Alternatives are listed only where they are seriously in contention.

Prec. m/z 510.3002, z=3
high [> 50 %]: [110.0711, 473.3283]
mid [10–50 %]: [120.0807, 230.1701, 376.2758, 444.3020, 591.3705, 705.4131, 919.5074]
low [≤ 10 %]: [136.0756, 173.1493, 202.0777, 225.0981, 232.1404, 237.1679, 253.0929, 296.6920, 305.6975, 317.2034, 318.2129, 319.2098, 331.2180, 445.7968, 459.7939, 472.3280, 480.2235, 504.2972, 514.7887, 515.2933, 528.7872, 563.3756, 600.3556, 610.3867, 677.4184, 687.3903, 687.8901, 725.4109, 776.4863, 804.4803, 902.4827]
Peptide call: (+229.16)-TLFNVDHPK(+229.16) (confidence 99%)
Modified residues: a TMT 6/10/11-plex tag on the N-terminus and a TMT 6/10/11-plex tag on K9
Matched intensity: 89%
Bonds covered: 8 of 8
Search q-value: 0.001
Fragment assignments: 110.0711 (H immonium), 120.0807 (F immonium), 225.0981 (DH-CO internal), 230.1701 (cleaved tag), 237.1679 (y2(2+)), 253.0929 (DH internal), 305.6975 (y3(2+)), 331.2180 (b1), 376.2758 (y1), 444.3020 (b2), 473.3283 (y2), 504.2972 (precursor-H2O(3+)), 528.7872 (b7(2+)), 563.3756 (a3), 591.3705 (b3), 610.3867 (y3), 677.4184 (a4), 705.4131 (b4), 725.4109 (y4), 776.4863 (a5), 804.4803 (b5), 902.4827 (b6-NH3), 919.5074 (b6)

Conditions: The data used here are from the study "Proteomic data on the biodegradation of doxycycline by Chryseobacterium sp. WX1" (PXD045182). Derived from Chryseobacterium sp. P567. Recorded for this sample: strain: WX1; material: cells; time: 24 h; medium: doxycycline degradation medium. For digestion, trypsin was used. Instrument used: Orbitrap Exploris 480. Fragmentation used: HCD.